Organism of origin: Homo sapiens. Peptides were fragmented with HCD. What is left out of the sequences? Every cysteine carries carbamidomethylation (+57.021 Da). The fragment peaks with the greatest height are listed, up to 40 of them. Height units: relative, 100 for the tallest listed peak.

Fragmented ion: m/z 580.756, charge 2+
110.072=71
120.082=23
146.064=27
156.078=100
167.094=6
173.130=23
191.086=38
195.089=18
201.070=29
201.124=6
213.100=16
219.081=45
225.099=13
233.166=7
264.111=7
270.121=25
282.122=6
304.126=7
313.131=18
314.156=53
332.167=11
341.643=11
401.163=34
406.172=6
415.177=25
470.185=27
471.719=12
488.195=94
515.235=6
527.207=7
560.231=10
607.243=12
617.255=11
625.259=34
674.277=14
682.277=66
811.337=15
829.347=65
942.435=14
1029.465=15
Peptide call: MSIFGHSMGGH
Probability: 99%
Also possible: none
Modifications: none | Chemical formula: C49H73N15O14S2 | Theoretical neutral mass: 1159.4903 Da | Share of listed intensity explained: 92% | Organism: Homo sapiens | Precursor neutral mass: 1159.497 Da | Stretches of unproven order: none
Assignments:
  110.072 imm H
  120.082 imm F
  156.078 y(1)
  173.130 int SI-CO
  191.086 a(2)
  195.089 y(2)-H2O
  201.070 b(2)-H2O
  201.124 int SI
  213.100 y(2)
  219.081 b(2)
  225.099 int HS
  264.111 int GHS-H2O
  270.121 y(3)
  282.122 int GHS
  304.126 y(6)-H2O^2+
  313.131 y(6)^2+
  314.156 b(3)-H2O
  332.167 b(3)
  341.643 y(7)^2+
  401.163 y(4)
  406.172 y(8)-H2O^2+
  415.177 y(8)^2+
  470.185 y(5)-H2O
  471.719 y(9)^2+
  488.195 y(5)
  515.235 y(10)^2+
  607.243 y(6)-H2O
  625.259 y(6)
  682.277 y(7)
  811.337 y(8)-H2O
  829.347 y(8)
  942.435 y(9)
  1029.465 y(10)